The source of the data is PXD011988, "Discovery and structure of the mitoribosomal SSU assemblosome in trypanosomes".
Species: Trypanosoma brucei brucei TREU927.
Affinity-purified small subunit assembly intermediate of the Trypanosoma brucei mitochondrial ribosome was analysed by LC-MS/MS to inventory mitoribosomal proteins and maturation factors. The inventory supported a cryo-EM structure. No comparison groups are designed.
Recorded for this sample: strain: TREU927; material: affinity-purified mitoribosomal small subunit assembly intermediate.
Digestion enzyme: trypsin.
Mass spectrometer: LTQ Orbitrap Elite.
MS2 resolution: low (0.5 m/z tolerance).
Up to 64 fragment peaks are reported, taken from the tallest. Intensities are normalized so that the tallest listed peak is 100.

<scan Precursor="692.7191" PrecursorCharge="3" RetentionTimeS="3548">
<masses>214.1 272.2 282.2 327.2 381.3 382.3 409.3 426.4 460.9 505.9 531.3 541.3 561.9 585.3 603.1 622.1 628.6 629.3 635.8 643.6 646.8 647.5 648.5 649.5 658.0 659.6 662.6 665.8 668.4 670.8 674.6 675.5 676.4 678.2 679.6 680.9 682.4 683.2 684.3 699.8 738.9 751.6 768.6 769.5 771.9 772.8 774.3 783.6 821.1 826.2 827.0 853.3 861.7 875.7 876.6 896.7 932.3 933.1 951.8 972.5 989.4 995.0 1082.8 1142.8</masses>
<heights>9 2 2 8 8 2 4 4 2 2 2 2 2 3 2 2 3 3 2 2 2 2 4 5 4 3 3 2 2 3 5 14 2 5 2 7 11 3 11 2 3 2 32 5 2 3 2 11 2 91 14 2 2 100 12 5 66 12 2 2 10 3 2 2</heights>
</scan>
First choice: VNLVDPAAVLDEEAPVLRR
Estimated confidence: 99%
Elemental formula: C91H154N26O29
Cleavages seen: 6 of 18
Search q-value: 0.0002
Source protein: RNA editing associated helicase 2 (REH2, Q581T1)
Measured neutral mass: 2075.135 Da
Peak assignments: 875.7 -> y16(2+), 826.2 -> y15(2+), 932.3 -> y17(2+), 768.6 -> y14(2+), 675.5 -> y12-H2O(2+), 684.3 -> y12(2+), 989.4 -> y18(2+), 214.1 -> b2, 327.2 -> b3, 409.3 -> b4-NH3